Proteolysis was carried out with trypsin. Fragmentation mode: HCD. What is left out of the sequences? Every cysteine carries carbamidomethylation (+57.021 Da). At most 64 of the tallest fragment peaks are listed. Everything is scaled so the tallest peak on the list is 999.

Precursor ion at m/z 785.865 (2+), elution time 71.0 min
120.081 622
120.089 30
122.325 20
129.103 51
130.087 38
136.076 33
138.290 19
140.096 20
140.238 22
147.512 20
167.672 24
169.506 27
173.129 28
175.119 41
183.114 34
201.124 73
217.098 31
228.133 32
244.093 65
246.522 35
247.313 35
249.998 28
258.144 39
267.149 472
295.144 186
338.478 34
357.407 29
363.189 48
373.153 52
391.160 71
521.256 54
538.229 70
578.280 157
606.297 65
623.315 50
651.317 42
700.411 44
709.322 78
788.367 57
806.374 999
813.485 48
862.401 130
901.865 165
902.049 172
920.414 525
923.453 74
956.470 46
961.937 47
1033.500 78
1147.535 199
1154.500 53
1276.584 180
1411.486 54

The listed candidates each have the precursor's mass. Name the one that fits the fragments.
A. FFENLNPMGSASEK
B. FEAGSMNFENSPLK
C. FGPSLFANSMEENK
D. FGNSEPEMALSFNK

It is A, FFENLNPMGSASEK. Matched b and y ions: 13 for A, 0 for B, 0 for C and 0 for D.

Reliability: very high
Interpreted peaks:
806.374: y8
120.081: imm(F)
920.414: y9
267.149: a2
1147.535: y11
295.144: b2
1276.584: y12
578.280: y6
862.401: b7
1033.500: y10
709.322: y7
391.160: FEN internal
538.229: b4
244.093: EN internal
788.367: y8-H2O
521.256: y5
373.153: PMGS internal
129.103: y1-H2O
623.315: a5
363.189: y3
651.317: b5
258.144: y2-H2O
130.087: y1-NH3
228.133: NL internal